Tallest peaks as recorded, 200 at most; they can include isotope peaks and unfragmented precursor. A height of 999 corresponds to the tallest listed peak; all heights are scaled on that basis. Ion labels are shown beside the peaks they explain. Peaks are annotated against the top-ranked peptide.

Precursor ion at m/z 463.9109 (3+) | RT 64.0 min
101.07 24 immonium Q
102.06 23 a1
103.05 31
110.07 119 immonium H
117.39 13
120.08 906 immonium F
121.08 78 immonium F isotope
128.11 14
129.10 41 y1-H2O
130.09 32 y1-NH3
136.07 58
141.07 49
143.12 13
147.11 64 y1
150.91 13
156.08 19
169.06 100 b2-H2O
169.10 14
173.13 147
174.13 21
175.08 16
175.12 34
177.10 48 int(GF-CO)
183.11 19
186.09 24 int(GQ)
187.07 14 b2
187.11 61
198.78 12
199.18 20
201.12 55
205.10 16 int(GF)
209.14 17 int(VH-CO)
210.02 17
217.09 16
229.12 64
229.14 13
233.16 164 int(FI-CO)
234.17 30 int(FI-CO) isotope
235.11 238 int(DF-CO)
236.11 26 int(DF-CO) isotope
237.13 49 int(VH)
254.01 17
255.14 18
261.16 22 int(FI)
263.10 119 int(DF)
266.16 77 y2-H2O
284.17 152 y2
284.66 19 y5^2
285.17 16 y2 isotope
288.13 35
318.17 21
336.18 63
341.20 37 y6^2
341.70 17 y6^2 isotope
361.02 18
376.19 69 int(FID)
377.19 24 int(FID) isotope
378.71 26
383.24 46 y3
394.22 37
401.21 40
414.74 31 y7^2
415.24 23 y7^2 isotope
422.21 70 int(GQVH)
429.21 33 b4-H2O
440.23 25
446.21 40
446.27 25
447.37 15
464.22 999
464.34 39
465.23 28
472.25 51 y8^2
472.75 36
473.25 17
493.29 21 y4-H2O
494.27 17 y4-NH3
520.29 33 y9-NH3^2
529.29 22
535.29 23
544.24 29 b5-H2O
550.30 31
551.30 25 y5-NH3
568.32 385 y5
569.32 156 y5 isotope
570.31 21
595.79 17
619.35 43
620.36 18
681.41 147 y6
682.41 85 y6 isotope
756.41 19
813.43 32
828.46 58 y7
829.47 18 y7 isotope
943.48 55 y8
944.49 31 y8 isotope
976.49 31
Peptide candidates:
- EGFIDFIGQVHK (0.99)
Molecular formula: C65H96N16O18
Precursor mass error: +1.5 ppm
Intensity explained: 61%
Bonds covered: 8 of 11
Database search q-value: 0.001
Cleavage: one end was not made by the enzyme
Order not fixed by the main ion series: E1-G2, F3-I4, G8-Q9

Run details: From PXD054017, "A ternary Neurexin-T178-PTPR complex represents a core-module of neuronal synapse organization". The study's record names Mus musculus and Rattus norvegicus. Enzyme used for proteolysis: trypsin.